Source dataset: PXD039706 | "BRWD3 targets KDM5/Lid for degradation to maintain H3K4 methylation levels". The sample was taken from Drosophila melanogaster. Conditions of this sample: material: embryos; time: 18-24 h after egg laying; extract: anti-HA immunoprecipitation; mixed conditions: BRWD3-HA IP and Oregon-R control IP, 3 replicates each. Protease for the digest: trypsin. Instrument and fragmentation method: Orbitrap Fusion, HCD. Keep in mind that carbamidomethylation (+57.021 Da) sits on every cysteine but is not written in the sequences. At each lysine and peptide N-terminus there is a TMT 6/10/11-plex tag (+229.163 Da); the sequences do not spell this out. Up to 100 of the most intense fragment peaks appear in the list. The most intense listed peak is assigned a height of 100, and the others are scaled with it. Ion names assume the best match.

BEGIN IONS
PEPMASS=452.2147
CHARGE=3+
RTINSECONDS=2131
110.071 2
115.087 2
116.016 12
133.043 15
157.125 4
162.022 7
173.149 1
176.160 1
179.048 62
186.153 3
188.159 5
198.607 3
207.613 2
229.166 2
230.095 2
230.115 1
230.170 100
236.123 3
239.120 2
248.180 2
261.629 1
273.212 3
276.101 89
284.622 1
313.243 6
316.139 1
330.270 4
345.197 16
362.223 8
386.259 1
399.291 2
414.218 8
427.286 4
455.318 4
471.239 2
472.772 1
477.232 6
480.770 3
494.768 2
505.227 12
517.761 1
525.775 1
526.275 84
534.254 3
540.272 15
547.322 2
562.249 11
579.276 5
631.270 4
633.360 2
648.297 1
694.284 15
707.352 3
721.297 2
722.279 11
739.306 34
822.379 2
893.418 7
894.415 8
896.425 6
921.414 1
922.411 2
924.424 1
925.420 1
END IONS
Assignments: 179.048: y1; 276.101: y2; 633.360: y3; 345.197: b1; 505.227: b2; 562.249: b3; 722.279: b4; 540.272: b5(2+); 477.232: a2; 534.254: a3; 694.284: a4; 133.043: Imm-C(cam); 230.170: whole tag
Peptide: DCGCKPC
Confidence in the match: secure
Theoretical neutral mass: 1353.6245 Da; Bonds covered: 6 of 6; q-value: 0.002; Residues whose order the peaks leave open: none